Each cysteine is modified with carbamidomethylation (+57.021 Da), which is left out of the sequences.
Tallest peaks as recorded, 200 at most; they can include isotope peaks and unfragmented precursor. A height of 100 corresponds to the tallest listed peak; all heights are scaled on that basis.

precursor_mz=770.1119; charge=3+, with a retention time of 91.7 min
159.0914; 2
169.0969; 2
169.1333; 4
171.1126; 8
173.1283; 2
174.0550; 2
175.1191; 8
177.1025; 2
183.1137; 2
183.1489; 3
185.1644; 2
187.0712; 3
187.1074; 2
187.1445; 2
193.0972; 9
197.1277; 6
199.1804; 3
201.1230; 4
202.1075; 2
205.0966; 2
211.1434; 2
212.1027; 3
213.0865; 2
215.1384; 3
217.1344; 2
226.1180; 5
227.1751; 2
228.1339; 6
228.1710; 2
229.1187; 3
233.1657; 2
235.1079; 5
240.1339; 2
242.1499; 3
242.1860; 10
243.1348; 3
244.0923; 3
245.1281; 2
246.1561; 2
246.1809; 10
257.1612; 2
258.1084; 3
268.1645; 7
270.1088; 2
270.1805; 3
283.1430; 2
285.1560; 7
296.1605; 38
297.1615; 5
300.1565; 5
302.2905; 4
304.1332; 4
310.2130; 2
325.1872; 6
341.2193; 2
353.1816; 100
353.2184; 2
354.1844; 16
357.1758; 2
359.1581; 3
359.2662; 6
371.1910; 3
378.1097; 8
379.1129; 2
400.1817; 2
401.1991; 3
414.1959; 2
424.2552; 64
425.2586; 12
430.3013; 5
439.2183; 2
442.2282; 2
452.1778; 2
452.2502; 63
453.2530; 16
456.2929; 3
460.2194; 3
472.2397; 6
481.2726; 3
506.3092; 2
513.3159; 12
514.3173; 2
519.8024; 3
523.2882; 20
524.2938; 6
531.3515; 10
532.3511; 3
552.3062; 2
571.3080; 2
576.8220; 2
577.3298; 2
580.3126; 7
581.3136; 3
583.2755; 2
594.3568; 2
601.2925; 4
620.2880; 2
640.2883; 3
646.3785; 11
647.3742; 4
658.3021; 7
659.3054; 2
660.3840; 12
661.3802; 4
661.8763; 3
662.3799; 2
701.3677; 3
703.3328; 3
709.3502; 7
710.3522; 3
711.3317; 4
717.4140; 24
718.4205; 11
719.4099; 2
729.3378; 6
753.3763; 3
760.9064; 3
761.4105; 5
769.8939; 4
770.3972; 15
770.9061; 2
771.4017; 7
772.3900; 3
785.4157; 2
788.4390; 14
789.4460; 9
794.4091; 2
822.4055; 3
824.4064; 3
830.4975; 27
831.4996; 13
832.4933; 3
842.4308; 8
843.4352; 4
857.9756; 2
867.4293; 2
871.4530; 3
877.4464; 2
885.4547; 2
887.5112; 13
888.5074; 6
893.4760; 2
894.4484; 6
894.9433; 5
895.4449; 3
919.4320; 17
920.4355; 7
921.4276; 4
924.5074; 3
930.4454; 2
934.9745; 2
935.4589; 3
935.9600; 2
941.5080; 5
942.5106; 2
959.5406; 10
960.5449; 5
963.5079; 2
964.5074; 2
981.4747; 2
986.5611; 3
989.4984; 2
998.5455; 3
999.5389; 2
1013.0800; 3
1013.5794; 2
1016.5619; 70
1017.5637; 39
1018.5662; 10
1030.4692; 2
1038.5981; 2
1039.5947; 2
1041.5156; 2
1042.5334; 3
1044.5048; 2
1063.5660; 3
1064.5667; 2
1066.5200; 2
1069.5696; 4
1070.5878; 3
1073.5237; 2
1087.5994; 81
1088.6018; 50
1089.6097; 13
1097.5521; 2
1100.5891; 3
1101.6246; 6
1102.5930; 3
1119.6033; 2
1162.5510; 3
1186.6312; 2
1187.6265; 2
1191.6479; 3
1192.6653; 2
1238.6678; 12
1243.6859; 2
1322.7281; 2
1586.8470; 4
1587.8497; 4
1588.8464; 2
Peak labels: 175.12 is y1 +R, 246.16 is y2 +A, 456.29 is y4 +PL, 513.32 is y5 +G, 257.16 is y5(2+), 660.38 is y6 +F, 788.44 is y7 +Q, 887.51 is y8 +V, 986.56 is y9 +V, 1101.62 is y10 +D, 1586.85 is y14, 857.98 is y15(2+) +K, 171.11 is b2 +LG, 285.16 is b3 +N, 481.27 is b5 +PV, 594.36 is b6 +L, 1322.73 is b12, 785.42 is y14-NH3(2+), 577.33 is b6-NH3, 353.22 is b7-NH3(2+), 514.32 is y5 iso1, 789.45 is y7 iso1, 888.51 is y8 iso1, 1587.85 is y14 iso1, 1588.85 is y14 iso2
Sequence: LGNPVLKPFLQDVVQFGPLAR
P(correct): 90%
PTMs: none; Formula: C109H174N28O27; Monoisotopic mass: 2307.3103 Da; Matched intensity: 10%; Backbone bonds with an ion: 14 of 20; Source protein: Glycine/D-amino acid oxidase-like protein (Esi_0084_0099, D7G7P0); Residues: 91-111; Organism: Ectocarpus siliculosus

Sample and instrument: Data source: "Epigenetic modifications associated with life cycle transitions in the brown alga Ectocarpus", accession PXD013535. Taxon: Ectocarpus siliculosus. Experimental condition: strain: Ec32; material: histones from isolated nuclei; extract: acid-extracted histones, SDS-PAGE gel band, protease digest. Digestion enzyme: trypsin. Mass spectrometer Q Exactive HF-X, fragmentation HCD.